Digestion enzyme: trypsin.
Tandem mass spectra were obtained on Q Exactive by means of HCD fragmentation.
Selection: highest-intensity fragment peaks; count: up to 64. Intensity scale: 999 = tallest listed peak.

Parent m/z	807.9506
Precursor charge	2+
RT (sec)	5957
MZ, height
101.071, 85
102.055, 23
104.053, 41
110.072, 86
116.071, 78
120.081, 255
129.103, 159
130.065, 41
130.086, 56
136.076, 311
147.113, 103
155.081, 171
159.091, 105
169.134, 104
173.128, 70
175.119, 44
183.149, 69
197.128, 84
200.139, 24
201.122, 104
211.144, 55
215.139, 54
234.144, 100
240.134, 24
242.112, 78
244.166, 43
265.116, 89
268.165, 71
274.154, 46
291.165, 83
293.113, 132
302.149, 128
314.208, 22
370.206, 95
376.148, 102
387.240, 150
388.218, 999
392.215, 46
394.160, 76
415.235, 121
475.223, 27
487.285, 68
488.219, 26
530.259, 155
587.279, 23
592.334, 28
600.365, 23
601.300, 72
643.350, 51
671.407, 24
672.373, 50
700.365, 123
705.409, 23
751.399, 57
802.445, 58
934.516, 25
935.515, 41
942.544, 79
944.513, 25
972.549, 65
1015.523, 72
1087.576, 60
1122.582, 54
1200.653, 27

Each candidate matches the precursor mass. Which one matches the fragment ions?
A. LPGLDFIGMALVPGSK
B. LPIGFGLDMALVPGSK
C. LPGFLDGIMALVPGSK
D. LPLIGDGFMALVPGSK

C. b and y ions that find a matching peak: 14 for A, 12 for B, 18 for C and 11 for D.

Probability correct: 99%
Marked peaks:
104.053 → imm(M)
120.081 → imm(F)
129.103 → y1-18
130.086 → y1-17
147.113 → y1
155.081 → internal PG
169.134 → internal VP-28
183.149 → a2
197.128 → internal VP
211.144 → b2
234.144 → y2
242.112 → internal PGS
268.165 → b3
291.165 → y3
302.149 → internal PGF
370.206 → y4-18
387.240 → a4
388.218 → y4
415.235 → b4
487.285 → y5
530.259 → internal PGFLD
587.279 → internal PGFLDG
600.365 → y6
643.350 → b6
671.407 → y7
672.373 → a7
700.365 → b7
751.399 → y15(2+)
802.445 → y8
972.549 → y10
1015.523 → b10
1087.576 → y11
1200.653 → y12